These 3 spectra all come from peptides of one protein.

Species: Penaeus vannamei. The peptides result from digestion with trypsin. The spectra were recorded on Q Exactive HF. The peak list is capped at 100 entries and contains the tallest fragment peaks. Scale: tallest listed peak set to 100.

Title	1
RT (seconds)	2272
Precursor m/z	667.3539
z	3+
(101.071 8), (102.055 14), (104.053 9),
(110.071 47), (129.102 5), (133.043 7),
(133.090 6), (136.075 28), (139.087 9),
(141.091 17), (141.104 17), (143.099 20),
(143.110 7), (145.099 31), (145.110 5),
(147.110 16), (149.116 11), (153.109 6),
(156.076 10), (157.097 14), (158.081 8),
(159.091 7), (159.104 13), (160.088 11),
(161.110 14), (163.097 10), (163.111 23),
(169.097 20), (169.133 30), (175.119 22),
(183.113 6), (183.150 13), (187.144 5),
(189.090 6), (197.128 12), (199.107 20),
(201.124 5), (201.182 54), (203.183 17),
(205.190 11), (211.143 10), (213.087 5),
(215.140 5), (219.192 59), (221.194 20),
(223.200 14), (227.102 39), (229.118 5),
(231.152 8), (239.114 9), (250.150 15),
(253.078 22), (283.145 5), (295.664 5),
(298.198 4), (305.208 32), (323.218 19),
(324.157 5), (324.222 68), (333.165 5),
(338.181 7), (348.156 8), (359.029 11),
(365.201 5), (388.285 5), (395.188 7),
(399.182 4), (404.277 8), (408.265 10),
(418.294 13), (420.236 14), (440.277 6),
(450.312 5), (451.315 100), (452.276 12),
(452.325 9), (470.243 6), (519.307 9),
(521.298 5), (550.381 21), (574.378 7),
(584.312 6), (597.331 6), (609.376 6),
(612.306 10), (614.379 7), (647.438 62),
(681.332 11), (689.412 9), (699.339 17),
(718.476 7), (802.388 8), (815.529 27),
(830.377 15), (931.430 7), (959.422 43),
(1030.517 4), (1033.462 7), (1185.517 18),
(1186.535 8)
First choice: (+304.21)-FC(+57.02)SMEPEPAPVK(+304.21)
Chance of being right: 99%
Fragment annotation: 451.315 is y1; 550.381 is y2; 647.438 is y3; 324.222 is y3 2+; 718.476 is y4; 815.529 is y5; 408.265 is y5 2+; 452.276 is b1; 612.306 is b2; 699.339 is b3; 830.377 is b4; 959.422 is b5; 1185.517 is b7; 681.332 is b3-H2O; 584.312 is a2; 802.388 is a4; 931.430 is a5; 395.188 is internal-PEPA; 102.055 is E immonium; 104.053 is M immonium; 133.043 is C(cam) immonium; 305.208 is whole tag

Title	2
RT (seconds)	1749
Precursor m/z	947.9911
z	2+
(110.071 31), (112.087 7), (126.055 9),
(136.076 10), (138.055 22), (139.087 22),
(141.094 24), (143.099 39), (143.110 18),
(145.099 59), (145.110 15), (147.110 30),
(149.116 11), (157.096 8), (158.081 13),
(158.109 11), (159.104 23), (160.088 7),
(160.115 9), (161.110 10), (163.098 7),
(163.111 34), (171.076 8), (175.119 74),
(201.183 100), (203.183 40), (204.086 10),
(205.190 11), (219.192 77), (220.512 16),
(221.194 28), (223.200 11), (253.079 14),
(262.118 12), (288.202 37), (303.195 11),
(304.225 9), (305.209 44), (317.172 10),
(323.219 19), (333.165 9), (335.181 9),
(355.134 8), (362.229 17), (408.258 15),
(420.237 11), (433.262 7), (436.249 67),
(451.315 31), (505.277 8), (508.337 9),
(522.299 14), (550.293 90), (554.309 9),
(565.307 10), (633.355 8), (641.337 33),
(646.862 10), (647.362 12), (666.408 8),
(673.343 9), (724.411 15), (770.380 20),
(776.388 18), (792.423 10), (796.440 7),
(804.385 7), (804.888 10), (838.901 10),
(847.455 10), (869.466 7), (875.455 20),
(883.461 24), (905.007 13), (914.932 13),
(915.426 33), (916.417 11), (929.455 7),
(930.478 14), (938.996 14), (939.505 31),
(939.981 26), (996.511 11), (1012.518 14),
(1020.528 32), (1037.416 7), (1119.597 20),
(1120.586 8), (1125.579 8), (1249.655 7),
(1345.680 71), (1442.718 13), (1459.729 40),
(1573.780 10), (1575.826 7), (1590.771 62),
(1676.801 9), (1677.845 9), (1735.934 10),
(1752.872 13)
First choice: (+304.21)-MNPEVHIESHELR
Chance of being right: 99%
Fragment annotation: 175.119 is y1; 288.202 is y2; 554.309 is y4; 641.337 is y5; 770.380 is y6; 883.461 is y7; 1020.528 is y8; 1119.597 is y9; 1345.680 is y11; 673.343 is y11 2+; 1459.729 is y12; 436.249 is b1; 550.293 is b2; 776.388 is b4; 875.455 is b5; 1012.518 is b6; 804.385 is b11 2+; 1442.718 is y12-NH3; 1590.771 is b11-NH3; 408.258 is a1; 522.299 is a2; 938.996 is precursor-H2O 2+; 110.071 is H immonium; 112.087 is R-NH3 immonium; 804.888 is b11 2+ iso1

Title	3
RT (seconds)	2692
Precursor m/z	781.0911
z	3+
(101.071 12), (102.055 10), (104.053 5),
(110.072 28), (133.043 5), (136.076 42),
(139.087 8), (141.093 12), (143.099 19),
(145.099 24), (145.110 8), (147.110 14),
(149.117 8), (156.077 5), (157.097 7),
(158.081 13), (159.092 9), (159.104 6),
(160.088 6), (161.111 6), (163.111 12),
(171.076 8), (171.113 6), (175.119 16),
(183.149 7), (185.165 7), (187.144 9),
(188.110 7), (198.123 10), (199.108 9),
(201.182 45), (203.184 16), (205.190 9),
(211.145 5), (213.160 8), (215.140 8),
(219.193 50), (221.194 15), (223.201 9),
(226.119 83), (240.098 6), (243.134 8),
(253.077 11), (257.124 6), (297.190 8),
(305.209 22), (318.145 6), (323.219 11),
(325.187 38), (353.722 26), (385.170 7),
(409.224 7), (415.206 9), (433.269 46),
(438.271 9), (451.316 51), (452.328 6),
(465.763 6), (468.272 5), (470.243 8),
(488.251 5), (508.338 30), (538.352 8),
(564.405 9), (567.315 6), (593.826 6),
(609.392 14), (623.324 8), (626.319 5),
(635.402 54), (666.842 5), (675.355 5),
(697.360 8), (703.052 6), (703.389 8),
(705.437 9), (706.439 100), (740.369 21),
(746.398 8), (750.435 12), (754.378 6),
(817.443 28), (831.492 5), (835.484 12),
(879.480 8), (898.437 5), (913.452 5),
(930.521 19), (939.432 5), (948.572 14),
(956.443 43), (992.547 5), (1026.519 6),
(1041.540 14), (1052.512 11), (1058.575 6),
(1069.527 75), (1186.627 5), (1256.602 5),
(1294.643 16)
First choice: (+304.21)-QPSEAIQQYLEDPSK(+304.21)
Chance of being right: 99%
Fragment annotation: 451.316 is y1; 538.352 is y2; 635.402 is y3; 750.435 is y4; 879.480 is y5; 992.547 is y6; 433.269 is b1; 746.398 is b4; 817.443 is b5; 930.521 is b6; 1058.575 is b7; 1186.627 is b8; 697.360 is y9-H2O 2+; 1041.540 is b7-NH3; 385.170 is internal-PSEA; 101.071 is Q immonium; 102.055 is E immonium; 136.076 is Y immonium

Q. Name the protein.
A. E1 ubiquitin-activating enzyme (C7M84_001539, A0A3R7QI84).

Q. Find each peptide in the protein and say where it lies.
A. MNPEVHIESHELR (487-499), QPSEAIQQYLEDPSK (606-620), FCSMEPEPAPVK (876-887).

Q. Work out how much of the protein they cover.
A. In residues: 40 of 1025, or 4%.